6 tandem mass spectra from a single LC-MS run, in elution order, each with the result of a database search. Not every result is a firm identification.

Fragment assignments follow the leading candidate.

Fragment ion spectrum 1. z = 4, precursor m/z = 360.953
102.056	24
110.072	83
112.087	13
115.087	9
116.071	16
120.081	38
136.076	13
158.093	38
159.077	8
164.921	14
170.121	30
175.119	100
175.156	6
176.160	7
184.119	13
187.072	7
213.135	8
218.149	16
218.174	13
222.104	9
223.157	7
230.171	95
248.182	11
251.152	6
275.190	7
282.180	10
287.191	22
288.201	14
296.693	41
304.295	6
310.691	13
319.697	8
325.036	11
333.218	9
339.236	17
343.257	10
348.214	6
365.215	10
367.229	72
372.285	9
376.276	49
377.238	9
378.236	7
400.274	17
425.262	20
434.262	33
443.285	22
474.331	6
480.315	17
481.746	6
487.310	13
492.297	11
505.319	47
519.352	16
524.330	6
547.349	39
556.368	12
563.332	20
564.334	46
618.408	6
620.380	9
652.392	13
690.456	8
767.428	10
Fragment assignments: E immonium = 102.056; H immonium = 110.072; F immonium = 120.081; b(1)^2 = 184.119; tag ion = 230.171; b(3)-H2O^2 = 282.180; b(4)-H2O^2 = 310.691; b(4)^2 = 319.697; a(1) = 339.236; b(1) = 367.229; y(1) = 376.276; b(2) = 480.315; y(2)-H2O = 487.310; y(2) = 505.319; y(3) = 652.392
Match: [TMT6plex]-HLTGEFEK[TMT6plex] + a sodium ion in place of a proton (+21.982 Da) (site open)
Reliability: probable

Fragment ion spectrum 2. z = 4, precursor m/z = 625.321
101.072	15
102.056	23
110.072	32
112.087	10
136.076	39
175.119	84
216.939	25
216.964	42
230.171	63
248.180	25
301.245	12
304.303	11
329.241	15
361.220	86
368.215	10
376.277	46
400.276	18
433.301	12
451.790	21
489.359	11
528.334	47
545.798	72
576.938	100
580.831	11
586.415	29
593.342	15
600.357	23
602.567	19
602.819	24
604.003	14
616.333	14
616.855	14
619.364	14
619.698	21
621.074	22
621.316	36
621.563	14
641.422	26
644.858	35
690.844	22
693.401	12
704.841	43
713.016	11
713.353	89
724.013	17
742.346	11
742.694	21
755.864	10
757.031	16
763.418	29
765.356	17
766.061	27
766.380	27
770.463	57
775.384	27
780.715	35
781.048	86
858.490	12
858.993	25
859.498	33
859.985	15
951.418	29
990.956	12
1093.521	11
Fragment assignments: Q immonium = 101.072; E immonium = 102.056; R-NH3 immonium = 112.087; y(1) = 175.119; tag ion = 230.171; a(1) = 301.245; b(1) = 329.241; y(3) = 361.220; b(2) = 400.276; b(3) = 528.334; y(7)^2 = 545.798; y(12)^3 = 576.938; y(8)^2 = 621.316; b(4) = 641.422; y(16)^3 = 724.013; y(10)^2 = 765.356; internal-E[Cation:Na]PC[Carbamidomethyl]K[TMT6plex] = 766.380; b(5) = 770.463
Match: [TMT6plex]-VAQLEAQC[Carbamidomethyl]QEPC[Carbamidomethyl]K[TMT6plex]DSVR with a sodium ion in place of a proton (+21.982 Da) (unlocalised)
Reliability: probable
Protein: Fibrinogen gamma chain (Fgg, P02680) | Protein positions: 154-170 | Protein's organism: Rattus norvegicus

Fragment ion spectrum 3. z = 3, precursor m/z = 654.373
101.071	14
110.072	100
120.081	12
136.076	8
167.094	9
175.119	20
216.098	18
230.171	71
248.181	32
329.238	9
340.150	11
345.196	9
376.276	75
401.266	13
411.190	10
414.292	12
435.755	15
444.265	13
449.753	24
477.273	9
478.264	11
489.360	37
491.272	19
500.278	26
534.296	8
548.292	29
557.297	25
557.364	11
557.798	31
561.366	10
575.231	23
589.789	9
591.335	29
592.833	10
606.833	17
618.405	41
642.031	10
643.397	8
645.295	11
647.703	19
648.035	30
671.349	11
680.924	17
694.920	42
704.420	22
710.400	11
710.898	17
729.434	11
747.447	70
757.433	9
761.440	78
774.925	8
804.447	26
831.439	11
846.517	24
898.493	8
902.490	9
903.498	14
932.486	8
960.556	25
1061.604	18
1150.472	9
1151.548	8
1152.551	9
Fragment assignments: H immonium = 110.072; F immonium = 120.081; internal-TN = 216.098; tag ion = 230.171; b(1) = 345.196; y(1) = 376.276; b(2) = 444.265; b(6)^2 = 449.753; y(2) = 489.360; b(7)-H2O^2 = 491.272; b(7)^2 = 500.278; b(8)-H2O^2 = 548.292; b(8)^2 = 557.297; b(8)^2 13C = 557.798; b(3) = 591.335; b(9)^2 = 606.833; y(3) = 618.405; prec-H2O^3 = 647.703; prec-NH3^3 = 648.035; b(10)^2 = 671.349; b(4) = 704.420; y(4)-H2O = 729.434; y(4) = 747.447; b(5) = 761.440; y(5) = 846.517; b(6) = 898.493; y(6) = 960.556; y(7) = 1061.604
Match: [TMT6plex]-DVFLGHTNVEEIK[TMT6plex] via the M+2 peak
Reliability: confident
Mods: a TMT 6/10/11-plex tag on the N-terminus and a TMT 6/10/11-plex tag on K13 | Formula: C83[13C]8H145N19[15N]2O26 | Matched intensity: 65% | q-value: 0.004

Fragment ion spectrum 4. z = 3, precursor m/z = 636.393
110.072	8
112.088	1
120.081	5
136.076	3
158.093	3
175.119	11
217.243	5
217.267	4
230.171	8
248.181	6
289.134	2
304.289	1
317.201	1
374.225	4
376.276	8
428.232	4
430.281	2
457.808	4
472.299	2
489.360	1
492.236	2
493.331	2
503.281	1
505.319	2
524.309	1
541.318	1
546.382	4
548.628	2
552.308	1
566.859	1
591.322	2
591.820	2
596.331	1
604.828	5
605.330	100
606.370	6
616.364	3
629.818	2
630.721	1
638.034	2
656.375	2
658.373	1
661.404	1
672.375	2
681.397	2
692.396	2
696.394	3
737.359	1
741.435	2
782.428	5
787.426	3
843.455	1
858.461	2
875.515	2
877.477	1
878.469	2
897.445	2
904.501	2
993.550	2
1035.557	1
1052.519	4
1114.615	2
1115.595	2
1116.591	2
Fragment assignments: F immonium = 120.081; tag ion = 230.171; y(1) = 376.276; b(4)^2 = 457.808; y(2) = 489.360; b(5)^2 = 493.331; y(3) = 546.382; b(6)^2 = 566.859; prec-NH3^3 = 630.721; y(4) = 661.404; b(8)^2 = 681.397; y(6)-H2O = 904.501; y(7) = 993.550
Match: [TMT6plex]-K[TMT6plex]VIN[Deamidated]AFNDGLK[TMT6plex]
Reliability: likely

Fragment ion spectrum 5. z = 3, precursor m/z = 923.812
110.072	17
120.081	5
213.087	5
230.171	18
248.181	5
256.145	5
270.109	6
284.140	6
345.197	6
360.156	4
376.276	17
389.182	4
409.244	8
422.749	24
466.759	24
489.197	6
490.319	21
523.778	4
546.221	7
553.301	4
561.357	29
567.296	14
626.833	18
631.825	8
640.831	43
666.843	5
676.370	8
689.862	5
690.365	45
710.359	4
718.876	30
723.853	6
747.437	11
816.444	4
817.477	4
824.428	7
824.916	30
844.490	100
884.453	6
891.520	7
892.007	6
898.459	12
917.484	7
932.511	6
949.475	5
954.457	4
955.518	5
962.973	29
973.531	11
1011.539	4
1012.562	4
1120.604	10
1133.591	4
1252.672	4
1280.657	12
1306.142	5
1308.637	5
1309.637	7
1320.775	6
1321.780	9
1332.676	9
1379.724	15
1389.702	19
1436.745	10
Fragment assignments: F immonium = 120.081; internal-PD = 213.087; tag ion = 230.171; internal-PW-CO = 256.145; internal-GPD = 270.109; internal-PW = 284.140; b(1) = 345.197; internal-PDF = 360.156; y(1) = 376.276; b(3)^2 = 409.244; y(5)^2 = 422.749; b(4)^2 = 466.759; internal-PDFE = 489.197; y(2) = 490.319; b(5)^2 = 523.778; y(3) = 561.357; b(6)^2 = 567.296; b(7)-H2O^2 = 631.825; b(7)^2 = 640.831; y(9)^2 = 666.843; b(8)^2 = 690.365; b(9)-NH3^2 = 710.359; b(9)^2 = 718.876; y(4) = 747.437; b(3) = 817.477; b(11)^2 = 824.916; y(5) = 844.490; b(12)^2 = 898.459; b(4) = 932.511; b(13)-NH3^2 = 954.457; y(6)-H2O = 955.518; b(13)^2 = 962.973; y(6) = 973.531; y(7) = 1120.604; b(6) = 1133.591; b(7) = 1280.657; y(9) = 1332.676; b(8) = 1379.724; y(10) = 1389.702; b(9) = 1436.745
Match: [TMT6plex]-DK[TMT6plex]DDNSFVGPDFEPWANK[TMT6plex] via the M+1 peak
Reliability: confident
Mods: a TMT 6/10/11-plex tag on the N-terminus, a TMT 6/10/11-plex tag on K2 and a TMT 6/10/11-plex tag on K18 | Formula: C117[13C]12H189N26[15N]3O38 | Matched intensity: 80% | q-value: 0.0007

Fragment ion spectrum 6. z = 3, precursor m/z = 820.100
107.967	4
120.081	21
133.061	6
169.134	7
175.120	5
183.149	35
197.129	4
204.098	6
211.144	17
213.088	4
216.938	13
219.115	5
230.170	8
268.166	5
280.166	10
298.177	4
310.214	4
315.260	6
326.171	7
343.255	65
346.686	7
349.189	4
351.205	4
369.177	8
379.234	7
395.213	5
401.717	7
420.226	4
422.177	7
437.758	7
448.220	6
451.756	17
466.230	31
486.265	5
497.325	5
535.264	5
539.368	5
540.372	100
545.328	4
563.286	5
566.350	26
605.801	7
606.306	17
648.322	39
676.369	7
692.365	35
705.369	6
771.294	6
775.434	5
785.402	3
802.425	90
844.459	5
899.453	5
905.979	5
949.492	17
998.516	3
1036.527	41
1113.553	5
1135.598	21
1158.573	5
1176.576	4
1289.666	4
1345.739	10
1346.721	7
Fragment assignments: F immonium = 120.081; internal-PV-CO = 169.134; y(1) = 175.120; internal-PI-CO = 183.149; internal-PV = 197.129; internal-PI = 211.144; internal-DP = 213.088; tag ion = 230.170; internal-PVA = 268.166; internal-PIV = 310.214; a(1) = 315.260; internal-DPI = 326.171; b(1) = 343.255; internal-PPGV = 351.205; internal-PGVD = 369.177; y(7)^2 = 401.717; y(3) = 422.177; internal-PPGVD = 466.230; b(3) = 497.325; y(4) = 535.264; internal-PPGVDP = 563.286; y(5) = 606.306; b(4) = 648.322; y(6) = 705.369; y(7)-NH3 = 785.402; y(7) = 802.425; b(7) = 899.453; y(17)^2 = 905.979; y(8) = 949.492; b(8) = 998.516; y(9) = 1036.527; b(9) = 1113.553; y(10) = 1135.598; y(12) = 1345.739
Match: [TMT6plex]-LPGC[Trioxidation]PPGVDPIVSFPVALSC[Carbamidomethyl]R
Reliability: probable
Mods: a TMT 6/10/11-plex tag on the N-terminus, trioxidation on C4 and carbamidomethylation on C20 | Formula: C106[13C]4H177N26[15N]O32S2 | Matched intensity: 61% | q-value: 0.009

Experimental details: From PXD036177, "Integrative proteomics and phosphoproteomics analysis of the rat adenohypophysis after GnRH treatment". Sample species: Rattus norvegicus. Sample details: material: adenohypophysis; multiplexed conditions: negative control and GnRH (gonadorelin) treated. Digestion was done with trypsin. Mass spectrometer: Q Exactive HF. Fragmentation method: HCD.